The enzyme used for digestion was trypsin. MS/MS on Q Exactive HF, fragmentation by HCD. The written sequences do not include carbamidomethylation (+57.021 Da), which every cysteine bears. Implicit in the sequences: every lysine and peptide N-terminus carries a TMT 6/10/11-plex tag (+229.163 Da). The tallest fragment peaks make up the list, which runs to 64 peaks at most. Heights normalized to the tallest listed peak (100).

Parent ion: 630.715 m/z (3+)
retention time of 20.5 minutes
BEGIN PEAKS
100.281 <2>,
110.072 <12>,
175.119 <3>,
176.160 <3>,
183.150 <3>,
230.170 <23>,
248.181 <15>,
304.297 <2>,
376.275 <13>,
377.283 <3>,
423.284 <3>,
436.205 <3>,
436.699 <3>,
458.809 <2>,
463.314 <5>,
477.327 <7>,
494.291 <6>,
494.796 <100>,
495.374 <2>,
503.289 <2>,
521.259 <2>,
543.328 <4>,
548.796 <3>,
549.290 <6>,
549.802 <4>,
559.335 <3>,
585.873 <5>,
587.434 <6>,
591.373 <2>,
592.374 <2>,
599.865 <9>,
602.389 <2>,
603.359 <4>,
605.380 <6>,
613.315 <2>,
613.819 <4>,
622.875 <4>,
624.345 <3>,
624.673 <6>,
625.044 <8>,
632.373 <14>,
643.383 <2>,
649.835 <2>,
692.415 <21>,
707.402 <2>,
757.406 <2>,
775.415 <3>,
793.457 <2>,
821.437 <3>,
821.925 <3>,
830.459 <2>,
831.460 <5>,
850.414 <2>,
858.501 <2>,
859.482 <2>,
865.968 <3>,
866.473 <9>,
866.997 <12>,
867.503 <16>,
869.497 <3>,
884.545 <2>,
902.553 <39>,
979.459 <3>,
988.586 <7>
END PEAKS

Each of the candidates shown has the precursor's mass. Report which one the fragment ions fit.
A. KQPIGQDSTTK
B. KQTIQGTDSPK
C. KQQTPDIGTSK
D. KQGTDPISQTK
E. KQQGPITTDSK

Best fit: D
b and y ion matches: 5 for A, 2 for B, 3 for C, 12 for D and 3 for E.

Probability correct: 99%
Peak assignments: y_1 at 376.275; y_2 at 477.327; y_3 at 605.380; y_4 at 692.415; y_6 at 902.553; b_1 at 587.434; b_5 at 988.586; b_5^2 at 494.796; b_6^2 at 543.328; b_7^2 at 599.865; b_8^2 at 643.383; b_9^2 at 707.402; y_6-H2O at 884.545; precursor-NH3^3 at 625.044; tag ion at 230.170